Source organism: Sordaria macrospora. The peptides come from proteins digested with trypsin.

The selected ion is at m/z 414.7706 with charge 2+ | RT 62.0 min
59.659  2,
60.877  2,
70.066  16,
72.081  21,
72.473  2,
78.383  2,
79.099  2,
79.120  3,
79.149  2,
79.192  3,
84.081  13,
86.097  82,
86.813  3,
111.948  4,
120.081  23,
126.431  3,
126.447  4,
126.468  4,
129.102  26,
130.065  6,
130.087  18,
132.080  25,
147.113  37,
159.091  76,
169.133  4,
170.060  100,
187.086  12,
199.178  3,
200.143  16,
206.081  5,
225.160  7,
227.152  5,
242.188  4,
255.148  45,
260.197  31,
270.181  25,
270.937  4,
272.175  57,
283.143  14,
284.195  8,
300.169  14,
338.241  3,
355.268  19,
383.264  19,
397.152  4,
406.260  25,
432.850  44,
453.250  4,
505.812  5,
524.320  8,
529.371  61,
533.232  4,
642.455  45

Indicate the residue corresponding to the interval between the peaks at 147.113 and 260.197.
Difference 113.084, in line with leucine or isoleucine (L/I) (residue mass 113.084).

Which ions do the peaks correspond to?
V immonium (72.081) | K-NH3 immonium (84.081) | L/I immonium (86.097) | y1-H2O (129.102) | y1-NH3 (130.087) | y1 (147.113) | W immonium (159.091) | y2-H2O (242.188) | y2 (260.197) | IGV internal (270.181) | a2 (272.175) | LIG internal (284.195) | b2 (300.169) | LIGV internal (383.264) | precursor-NH3++ (406.260) | y5 (529.371) | y6 (642.455)

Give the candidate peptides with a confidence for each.
1. WLIGVIK 0.95

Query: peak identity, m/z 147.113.
The signal at m/z 147.113 corresponds to y1, namely the last residue (K), charge 1+.

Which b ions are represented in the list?
b2.